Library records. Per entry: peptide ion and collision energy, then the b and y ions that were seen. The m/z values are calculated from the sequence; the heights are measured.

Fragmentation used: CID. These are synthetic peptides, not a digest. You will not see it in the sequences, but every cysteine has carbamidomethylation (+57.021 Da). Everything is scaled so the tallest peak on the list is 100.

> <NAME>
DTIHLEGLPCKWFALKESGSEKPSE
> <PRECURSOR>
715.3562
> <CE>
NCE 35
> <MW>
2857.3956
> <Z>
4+
m/z,Abund,label
1265.13,3,y22++
1264.64,7,b11+
1200.09,3,b21++
1196.60,3,y21++
1190.59,3,y11+
1140.05,3,y20++
1136.54,9,b10+
1135.57,3,b20++
1077.51,7,y10+
1075.53,5,y19++
990.48,36,y17++
976.51,2,b9+
955.50,9,b16++
949.41,31,y9+
941.95,7,y16++
915.13,2,y24+++
904.45,19,b24+++
891.46,21,b15++
881.45,22,y23+++
879.46,74,b8+
875.44,7,b23+++
861.94,17,y15++
843.75,79,y22+++
843.09,100,b22+++
834.91,7,b14++
820.37,40,y8+
800.39,9,b21+++
799.40,34,b13++
797.89,95,y14++
766.37,22,b7+
760.37,22,y20+++
757.38,3,b20+++
733.34,17,y7+
728.37,2,b19+++
725.86,7,b12++
709.35,2,b6+
704.85,21,y13++
698.35,12,y18+++
680.35,19,b17+++
676.31,17,y6+
660.66,98,y17+++
637.34,5,b16+++
631.32,12,y12++
628.30,21,y16+++
595.80,7,y11++
589.28,7,y5+
580.31,19,b5+
574.96,7,y15+++
568.77,5,b10++
556.94,2,b14+++
539.26,10,y10++
533.27,3,b13+++
532.26,3,y14+++
488.76,5,b9++
475.21,2,y9++
467.22,12,b4+
460.24,10,y4+
440.23,3,b8++
332.15,19,y3+
235.09,2,y2+

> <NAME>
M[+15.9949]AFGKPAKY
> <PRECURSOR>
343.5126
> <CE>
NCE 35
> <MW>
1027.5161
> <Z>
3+
m/z,Abund,label
478.27,47,y4+
441.25,33,y8++
424.23,13,b8++
405.73,93,y7++
332.19,100,y6++
276.14,27,b5++
239.64,73,y4++
219.08,13,b2+
191.11,13,y3++
182.08,7,y1+

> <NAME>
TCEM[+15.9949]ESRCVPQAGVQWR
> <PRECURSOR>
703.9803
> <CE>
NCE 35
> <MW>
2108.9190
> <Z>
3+
m/z,Abund,label
1169.44,35,b9+
1070.37,3,b8+
1040.56,1,y9+
968.41,3,b16++
941.50,100,y8+
924.93,13,y15++
910.34,7,b7+
875.37,4,b15++
860.41,6,y14++
844.44,10,y7+
811.34,9,b14++
786.89,6,y13++
761.81,7,b13++
733.30,25,b12++
722.37,7,y12++
716.38,20,y6+
697.78,7,b11++
678.85,3,y11++
667.21,3,b5+
645.35,26,y5+
633.75,4,b10++
600.80,3,y10++
588.33,6,y4+
585.22,60,b9++
538.16,1,b4+
535.69,15,b8++
520.79,3,y9++
489.26,7,y3+
471.25,85,y8++
455.67,3,b7++
422.72,2,y7++
391.13,2,b3+
361.20,4,y2+
262.09,4,b2+

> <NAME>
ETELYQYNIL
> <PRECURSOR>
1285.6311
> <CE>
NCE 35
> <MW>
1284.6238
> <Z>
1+
m/z,Abund,label
1156.59,1,y9+
1154.54,100,b9+
1041.45,15,b8+
927.41,12,b7+
926.50,1,y7+
813.41,6,y6+
764.35,6,b6+
650.35,4,y5+
636.29,2,b5+

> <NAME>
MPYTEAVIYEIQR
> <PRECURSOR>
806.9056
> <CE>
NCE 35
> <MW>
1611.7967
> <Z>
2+
m/z,Abund,label
1481.76,3,y12+
1438.69,4,b12+
1384.71,15,y11+
1310.63,6,b11+
1221.65,34,y10+
1197.55,8,b10+
1120.60,33,y9+
1068.51,10,b9+
991.56,55,y8+
920.52,53,y7+
905.44,27,b8+
821.45,100,y6+
792.36,30,b7+
741.39,32,y12++
708.37,88,y5+
693.29,22,b6+
622.25,15,b5+
560.80,1,y9++
545.30,32,y4+
493.21,5,b4+
416.26,13,y3+
392.16,15,b3+
303.18,4,y2+

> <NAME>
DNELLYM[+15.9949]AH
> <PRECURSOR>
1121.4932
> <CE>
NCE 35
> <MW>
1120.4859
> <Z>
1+
m/z,Abund,label
1006.47,100,y8+
966.42,59,b8+
895.39,32,b7+
892.42,16,y7+
763.38,35,y6+
748.35,24,b6+
650.30,29,y5+
585.29,13,b5+
537.21,53,y4+
472.20,7,b4+
374.15,17,y3+
359.12,2,b3+

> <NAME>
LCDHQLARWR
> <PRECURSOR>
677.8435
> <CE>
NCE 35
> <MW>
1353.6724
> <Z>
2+
m/z,Abund,label
1180.57,4,b9+
994.49,3,b8+
838.39,2,b7+
829.48,2,y6+
767.35,2,b6+
701.42,2,y5+
654.27,3,b5+
621.30,2,y9++
588.34,1,y4+
541.29,6,y8++
526.21,1,b4+
497.75,3,b8++
483.77,100,y7++
415.24,2,y6++
361.20,4,y2+

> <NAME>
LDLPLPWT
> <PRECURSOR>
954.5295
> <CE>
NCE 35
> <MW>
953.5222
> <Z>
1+
m/z,Abund,label
835.47,62,b7+
726.42,20,y6+
649.39,3,b6+
613.33,84,y5+
552.34,39,b5+
516.28,3,y4+
439.26,13,b4+
403.20,100,y3+
306.14,2,y2+

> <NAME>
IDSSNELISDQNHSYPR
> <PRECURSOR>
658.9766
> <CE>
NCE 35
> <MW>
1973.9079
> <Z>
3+
m/z,Abund,label
1103.49,2,y9+
931.42,41,y16++
901.43,1,y7+
873.91,100,y15++
872.44,3,b8+
830.39,12,y14++
786.87,13,y13++
759.35,2,b7+
729.85,14,y12++
665.33,6,y11++
646.27,2,b6+
608.79,26,y10++
552.25,39,y9++
522.27,2,y4+
508.73,6,y8++
451.22,2,y7++
435.24,1,y3+
316.15,1,b3+
272.17,2,y2+
229.12,6,b2+

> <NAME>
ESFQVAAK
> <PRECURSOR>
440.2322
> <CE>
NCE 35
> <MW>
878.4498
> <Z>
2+
m/z,Abund,label
663.38,9,y6+
516.31,15,y5+
388.26,64,y4+
332.19,12,y6++
289.19,100,y3+
218.15,45,y2+
147.11,18,y1+